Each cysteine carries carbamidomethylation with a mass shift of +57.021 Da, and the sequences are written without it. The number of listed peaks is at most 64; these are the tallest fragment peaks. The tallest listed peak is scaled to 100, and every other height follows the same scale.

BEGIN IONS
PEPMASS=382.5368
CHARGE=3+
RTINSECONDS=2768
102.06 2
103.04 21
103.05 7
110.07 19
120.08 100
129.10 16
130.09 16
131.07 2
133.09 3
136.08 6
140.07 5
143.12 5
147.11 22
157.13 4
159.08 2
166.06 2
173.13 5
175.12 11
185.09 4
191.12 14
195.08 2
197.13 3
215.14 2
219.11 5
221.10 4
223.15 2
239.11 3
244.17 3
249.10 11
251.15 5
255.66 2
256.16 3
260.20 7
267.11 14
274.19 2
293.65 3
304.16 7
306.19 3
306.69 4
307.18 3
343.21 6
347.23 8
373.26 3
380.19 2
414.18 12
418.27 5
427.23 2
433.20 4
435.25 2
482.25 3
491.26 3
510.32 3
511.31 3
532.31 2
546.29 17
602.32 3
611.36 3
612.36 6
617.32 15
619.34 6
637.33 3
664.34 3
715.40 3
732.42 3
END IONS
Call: FEHLSNASIK 99%
PTMs: none | Molecular formula: C51H80N14O16 | Precursor mass error: +0.8 ppm | Bond coverage: 8 of 9 | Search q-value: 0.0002 | Precursor neutral mass: 1144.589 Da | Stretches of unproven order: F1-E2
Assignments: 120.08 -> F immonium, 147.11 -> y1, 110.07 -> H immonium, 129.10 -> y1-H2O, 130.09 -> y1-NH3, 267.11 -> internal EH, 414.18 -> b3, 249.10 -> internal EH-H2O, 347.23 -> y3, 260.20 -> y2, 619.34 -> y6, 418.27 -> y4, 251.15 -> internal HL, 732.42 -> y7, 491.26 -> y9-NH3++, 239.11 -> internal EH-CO, 715.40 -> y7-NH3, 602.32 -> y6-NH3, 532.31 -> y5, 102.06 -> E immonium, 380.19 -> internal EHL, 435.25 -> y8++, 159.08 -> internal AS, 223.15 -> internal HL-CO

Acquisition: Enzyme used for proteolysis: trypsin. The instrument was Q Exactive HF, and the fragmentation method was HCD.